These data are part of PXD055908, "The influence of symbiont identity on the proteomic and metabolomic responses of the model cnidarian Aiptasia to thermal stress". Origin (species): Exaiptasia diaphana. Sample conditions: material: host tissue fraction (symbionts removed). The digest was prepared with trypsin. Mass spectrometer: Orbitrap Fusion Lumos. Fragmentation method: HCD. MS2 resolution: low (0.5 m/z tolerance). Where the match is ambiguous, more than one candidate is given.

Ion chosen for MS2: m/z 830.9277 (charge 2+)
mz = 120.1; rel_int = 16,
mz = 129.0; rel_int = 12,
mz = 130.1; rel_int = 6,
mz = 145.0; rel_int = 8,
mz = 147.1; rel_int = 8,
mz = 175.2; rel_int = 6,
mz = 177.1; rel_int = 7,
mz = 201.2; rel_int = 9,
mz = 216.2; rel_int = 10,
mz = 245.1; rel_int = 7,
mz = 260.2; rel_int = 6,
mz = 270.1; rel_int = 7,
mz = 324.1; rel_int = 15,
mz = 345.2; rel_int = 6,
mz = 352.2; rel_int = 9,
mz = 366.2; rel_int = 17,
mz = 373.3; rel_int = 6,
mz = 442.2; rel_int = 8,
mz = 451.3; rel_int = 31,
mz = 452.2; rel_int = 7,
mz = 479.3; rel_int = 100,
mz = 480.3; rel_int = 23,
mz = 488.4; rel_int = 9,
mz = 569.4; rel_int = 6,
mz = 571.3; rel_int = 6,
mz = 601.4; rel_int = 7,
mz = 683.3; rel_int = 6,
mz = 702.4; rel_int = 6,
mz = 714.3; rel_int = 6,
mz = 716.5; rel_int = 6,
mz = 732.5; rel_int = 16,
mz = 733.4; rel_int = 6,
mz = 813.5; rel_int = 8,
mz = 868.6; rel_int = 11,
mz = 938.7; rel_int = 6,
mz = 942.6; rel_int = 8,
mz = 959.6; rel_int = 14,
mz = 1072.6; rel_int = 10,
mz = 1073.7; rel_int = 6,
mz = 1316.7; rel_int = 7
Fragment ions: y1+ 147.1; y2+ 260.2; y3+ 373.3; y4+ 488.4; y5+ 601.4; y6+ 732.5; y8+ 959.6; y9+ 1072.6; y11+ 1316.7; b2+ 145.0; b3+ 216.2; b4+ 345.2; b7+ 702.4; y1-H2O+ 129.0; y8-NH3+ 942.6; b5-H2O+ 442.2; b6-H2O+ 571.3; y6+ iso1 733.4; y9+ iso1 1073.7
Peptide call: SGAEDEIQVMIDILK (0.99)
Calculated monoisotopic mass: 1659.8389 Da; Error: +1.1 ppm; Share of listed intensity explained: 34%; Backbone bonds with an ion: 11 of 14; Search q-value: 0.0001; Protein match: Uncharacterized protein (A0A913XD70); Position in protein: 587-601; Observed mass: 1659.841 Da